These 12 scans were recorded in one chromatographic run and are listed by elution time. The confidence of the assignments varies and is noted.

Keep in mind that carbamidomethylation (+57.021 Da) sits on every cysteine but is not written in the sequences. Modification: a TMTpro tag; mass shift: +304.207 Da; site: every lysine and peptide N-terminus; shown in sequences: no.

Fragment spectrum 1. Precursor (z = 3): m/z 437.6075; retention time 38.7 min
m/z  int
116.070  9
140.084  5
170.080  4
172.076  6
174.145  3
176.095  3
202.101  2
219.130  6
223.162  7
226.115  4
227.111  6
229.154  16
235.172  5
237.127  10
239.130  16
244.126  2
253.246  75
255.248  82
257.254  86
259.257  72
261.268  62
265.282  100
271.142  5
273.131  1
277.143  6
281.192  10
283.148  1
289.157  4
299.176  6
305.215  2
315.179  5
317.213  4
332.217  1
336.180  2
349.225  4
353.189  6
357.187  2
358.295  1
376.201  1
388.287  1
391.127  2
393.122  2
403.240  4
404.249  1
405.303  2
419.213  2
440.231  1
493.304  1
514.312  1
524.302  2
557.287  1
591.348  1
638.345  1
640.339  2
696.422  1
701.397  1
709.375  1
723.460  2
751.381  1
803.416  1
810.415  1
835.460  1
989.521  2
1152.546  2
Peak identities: none
Likeliest peptide: not identified
Measured neutral mass: 1309.801 Da

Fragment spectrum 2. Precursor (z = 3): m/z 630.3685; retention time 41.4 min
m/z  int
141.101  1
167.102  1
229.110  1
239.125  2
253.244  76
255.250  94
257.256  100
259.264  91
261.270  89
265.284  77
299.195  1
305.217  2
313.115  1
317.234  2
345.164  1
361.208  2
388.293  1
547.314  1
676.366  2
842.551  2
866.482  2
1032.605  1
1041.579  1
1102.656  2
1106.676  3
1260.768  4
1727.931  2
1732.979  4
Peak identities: none
Likeliest peptide: unidentified
Measured neutral mass: 1888.084 Da

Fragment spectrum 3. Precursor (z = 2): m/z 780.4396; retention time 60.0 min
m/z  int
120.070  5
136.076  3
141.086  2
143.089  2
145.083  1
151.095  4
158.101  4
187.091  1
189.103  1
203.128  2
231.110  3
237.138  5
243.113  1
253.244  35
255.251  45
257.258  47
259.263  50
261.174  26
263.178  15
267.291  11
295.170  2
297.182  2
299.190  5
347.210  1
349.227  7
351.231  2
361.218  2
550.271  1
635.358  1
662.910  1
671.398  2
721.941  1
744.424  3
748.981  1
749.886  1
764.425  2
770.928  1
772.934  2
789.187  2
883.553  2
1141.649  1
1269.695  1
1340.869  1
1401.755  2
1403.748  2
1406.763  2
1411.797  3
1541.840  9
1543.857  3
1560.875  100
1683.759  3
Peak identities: none
Likeliest peptide: no peptide assigned
Measured neutral mass: 1558.865 Da

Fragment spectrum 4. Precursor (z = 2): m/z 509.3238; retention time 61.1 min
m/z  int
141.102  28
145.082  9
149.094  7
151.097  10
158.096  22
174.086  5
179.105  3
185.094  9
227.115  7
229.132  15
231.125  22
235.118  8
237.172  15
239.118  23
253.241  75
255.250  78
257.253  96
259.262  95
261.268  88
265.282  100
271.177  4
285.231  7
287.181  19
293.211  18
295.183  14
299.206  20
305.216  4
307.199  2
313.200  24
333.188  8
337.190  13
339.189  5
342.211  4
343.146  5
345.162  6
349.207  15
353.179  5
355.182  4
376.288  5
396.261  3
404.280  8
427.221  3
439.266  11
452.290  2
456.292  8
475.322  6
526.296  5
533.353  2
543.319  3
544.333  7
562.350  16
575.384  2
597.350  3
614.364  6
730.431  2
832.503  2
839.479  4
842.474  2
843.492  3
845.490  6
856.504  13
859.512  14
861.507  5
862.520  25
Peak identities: y2-NH3 at 271.18; tag ion at 305.22; y3-NH3 at 342.21; a1 at 376.29; b1 at 404.28; y4-NH3 at 439.27; y4 at 456.29; b2 at 475.32; y5-NH3 at 526.30; y5 at 543.32; b3-H2O at 544.33; b3 at 562.35; y6 at 614.36; b5 at 730.43
Likeliest peptide: VASPALR
Reliability: 65%
Runners-up: -
Measured neutral mass: 1016.633 Da

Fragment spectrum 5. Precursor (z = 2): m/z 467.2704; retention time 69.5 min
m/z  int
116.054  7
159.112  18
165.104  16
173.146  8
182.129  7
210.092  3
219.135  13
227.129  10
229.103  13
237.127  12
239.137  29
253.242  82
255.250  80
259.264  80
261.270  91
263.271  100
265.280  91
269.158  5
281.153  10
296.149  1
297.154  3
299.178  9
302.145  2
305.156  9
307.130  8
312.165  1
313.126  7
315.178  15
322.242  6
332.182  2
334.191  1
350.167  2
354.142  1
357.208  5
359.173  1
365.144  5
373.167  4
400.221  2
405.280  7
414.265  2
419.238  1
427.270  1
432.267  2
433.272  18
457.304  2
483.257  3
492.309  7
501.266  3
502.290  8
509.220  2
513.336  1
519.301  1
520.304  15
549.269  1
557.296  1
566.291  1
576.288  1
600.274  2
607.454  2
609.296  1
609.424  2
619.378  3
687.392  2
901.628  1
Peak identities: none
Likeliest peptide: no reliable match
Measured neutral mass: 932.526 Da

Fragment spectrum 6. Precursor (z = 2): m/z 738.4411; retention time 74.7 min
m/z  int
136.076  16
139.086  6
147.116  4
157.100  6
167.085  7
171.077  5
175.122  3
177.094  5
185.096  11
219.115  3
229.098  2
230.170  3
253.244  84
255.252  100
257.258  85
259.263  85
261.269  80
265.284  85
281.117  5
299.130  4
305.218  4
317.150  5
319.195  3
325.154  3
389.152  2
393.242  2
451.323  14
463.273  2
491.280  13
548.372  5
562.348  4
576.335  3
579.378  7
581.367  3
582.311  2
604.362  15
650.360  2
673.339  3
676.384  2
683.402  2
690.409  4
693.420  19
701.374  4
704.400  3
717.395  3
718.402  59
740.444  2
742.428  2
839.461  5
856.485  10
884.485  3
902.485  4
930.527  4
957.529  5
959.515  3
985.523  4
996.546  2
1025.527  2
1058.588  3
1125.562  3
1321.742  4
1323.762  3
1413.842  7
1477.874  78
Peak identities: none
Likeliest peptide: unknown
Measured neutral mass: 1474.868 Da

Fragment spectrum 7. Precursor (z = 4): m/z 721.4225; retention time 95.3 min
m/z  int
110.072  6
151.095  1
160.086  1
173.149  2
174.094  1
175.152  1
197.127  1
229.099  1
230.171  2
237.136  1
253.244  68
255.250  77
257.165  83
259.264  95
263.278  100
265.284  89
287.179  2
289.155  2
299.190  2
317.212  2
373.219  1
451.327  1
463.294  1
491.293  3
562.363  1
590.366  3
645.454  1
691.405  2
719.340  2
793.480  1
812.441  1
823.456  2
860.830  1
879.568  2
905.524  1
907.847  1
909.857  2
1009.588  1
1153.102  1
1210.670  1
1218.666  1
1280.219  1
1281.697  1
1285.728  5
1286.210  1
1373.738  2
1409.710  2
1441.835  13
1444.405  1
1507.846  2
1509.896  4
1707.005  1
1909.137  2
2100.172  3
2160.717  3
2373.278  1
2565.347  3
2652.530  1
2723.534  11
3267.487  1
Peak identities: none
Likeliest peptide: no reliable match
Measured neutral mass: 2881.661 Da

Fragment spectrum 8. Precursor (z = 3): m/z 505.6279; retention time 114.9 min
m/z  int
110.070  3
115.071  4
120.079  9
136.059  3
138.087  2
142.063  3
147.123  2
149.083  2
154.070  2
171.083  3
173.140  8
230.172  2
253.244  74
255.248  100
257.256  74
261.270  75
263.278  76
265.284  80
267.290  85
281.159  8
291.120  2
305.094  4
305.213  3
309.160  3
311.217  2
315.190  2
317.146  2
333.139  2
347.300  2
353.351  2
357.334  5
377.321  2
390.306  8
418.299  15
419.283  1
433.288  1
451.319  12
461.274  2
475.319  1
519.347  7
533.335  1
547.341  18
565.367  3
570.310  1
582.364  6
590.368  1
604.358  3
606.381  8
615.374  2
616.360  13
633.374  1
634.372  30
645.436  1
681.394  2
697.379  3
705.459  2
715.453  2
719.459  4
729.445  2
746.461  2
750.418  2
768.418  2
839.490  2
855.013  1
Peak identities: tag ion at 305.21; a1 at 390.31; b1 at 418.30; y1 at 451.32; a2 at 519.35; b2 at 547.34; y2 at 582.36; a3 at 606.38; b3-H2O at 616.36; b3 at 634.37; y3 at 697.38; b4-H2O at 729.45; y4-H2O at 750.42; y4 at 768.42
Likeliest peptide: LESIADMK
Reliability: 95%
Runners-up: -
Mods: only the fixed ones; Molecular formula: C54[13C]14H117N11[15N]4O20S; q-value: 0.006; Measured neutral mass: 1513.862 Da

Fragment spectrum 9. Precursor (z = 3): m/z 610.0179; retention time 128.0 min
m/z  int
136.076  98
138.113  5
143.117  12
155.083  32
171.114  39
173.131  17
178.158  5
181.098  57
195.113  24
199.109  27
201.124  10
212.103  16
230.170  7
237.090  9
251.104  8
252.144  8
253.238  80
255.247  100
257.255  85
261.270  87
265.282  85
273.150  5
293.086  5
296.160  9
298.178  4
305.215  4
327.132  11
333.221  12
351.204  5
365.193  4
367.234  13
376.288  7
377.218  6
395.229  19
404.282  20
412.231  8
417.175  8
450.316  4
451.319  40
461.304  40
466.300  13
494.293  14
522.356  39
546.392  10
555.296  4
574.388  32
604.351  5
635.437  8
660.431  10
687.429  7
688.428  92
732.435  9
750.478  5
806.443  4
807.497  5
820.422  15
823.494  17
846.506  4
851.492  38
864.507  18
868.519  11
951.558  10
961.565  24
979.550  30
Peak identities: none
Likeliest peptide: none found
Measured neutral mass: 1827.032 Da

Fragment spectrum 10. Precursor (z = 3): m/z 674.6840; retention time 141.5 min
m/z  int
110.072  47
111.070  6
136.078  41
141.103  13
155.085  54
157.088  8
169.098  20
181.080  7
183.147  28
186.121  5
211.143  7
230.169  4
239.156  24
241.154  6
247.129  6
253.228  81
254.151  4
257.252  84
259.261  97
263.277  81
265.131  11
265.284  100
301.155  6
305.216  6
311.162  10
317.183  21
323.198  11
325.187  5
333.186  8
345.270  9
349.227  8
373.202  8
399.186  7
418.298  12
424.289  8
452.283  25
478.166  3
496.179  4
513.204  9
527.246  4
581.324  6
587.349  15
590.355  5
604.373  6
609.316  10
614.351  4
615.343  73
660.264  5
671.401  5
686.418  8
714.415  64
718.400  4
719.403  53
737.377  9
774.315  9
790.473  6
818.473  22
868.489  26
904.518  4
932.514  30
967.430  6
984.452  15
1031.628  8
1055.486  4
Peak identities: none
Likeliest peptide: no confident match
Measured neutral mass: 2021.030 Da

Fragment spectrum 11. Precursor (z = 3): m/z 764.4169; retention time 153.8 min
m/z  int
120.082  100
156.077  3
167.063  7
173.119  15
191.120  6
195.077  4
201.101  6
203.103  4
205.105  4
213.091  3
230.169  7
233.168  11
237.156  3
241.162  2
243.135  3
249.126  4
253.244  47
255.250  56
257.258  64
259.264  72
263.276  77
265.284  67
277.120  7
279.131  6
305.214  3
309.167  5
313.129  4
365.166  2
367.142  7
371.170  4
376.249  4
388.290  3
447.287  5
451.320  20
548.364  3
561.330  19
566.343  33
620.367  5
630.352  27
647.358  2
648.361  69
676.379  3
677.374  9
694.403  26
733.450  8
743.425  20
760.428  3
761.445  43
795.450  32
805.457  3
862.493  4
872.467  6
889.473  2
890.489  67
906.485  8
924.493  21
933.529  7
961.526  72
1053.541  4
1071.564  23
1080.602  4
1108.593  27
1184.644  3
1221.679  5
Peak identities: none
Likeliest peptide: unidentified
Measured neutral mass: 2290.229 Da
Seems to contain ions of: AANSLEAFIFETQDK (3+), giving b2 at 447.29; y1 at 451.32; b3 at 561.33; y2 at 566.34; b4 at 648.36; y3 at 694.40; b5 at 761.45; y4 at 795.45; b6 at 890.49; y5 at 924.49; b7 at 961.53; y6 at 1071.56; b8 at 1108.59; y7 at 1184.64; b9 at 1221.68

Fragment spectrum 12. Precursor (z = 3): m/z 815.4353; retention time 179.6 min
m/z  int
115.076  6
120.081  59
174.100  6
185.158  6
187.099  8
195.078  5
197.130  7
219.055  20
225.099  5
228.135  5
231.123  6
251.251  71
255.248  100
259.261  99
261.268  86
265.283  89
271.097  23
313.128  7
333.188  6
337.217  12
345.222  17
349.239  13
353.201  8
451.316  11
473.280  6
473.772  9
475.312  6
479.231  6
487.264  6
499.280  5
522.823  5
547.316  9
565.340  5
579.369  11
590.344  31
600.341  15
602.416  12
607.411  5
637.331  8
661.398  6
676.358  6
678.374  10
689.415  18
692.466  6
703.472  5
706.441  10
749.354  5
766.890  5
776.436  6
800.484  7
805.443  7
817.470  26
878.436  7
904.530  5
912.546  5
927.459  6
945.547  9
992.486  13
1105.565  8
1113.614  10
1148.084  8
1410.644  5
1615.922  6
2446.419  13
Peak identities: none
Likeliest peptide: unassigned
Measured neutral mass: 2443.284 Da

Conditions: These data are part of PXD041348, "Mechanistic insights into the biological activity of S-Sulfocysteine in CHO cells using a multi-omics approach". The sample was obtained from Cricetulus griseus. Recorded for this sample: run type: fraction series; strain: CHO-K1 GS; material: cells; extract: tryptic peptides, high pH reversed-phase fraction; fraction: fraction 3. The proteins were cleaved with trypsin. Acquisition instrument: timsTOF Pro.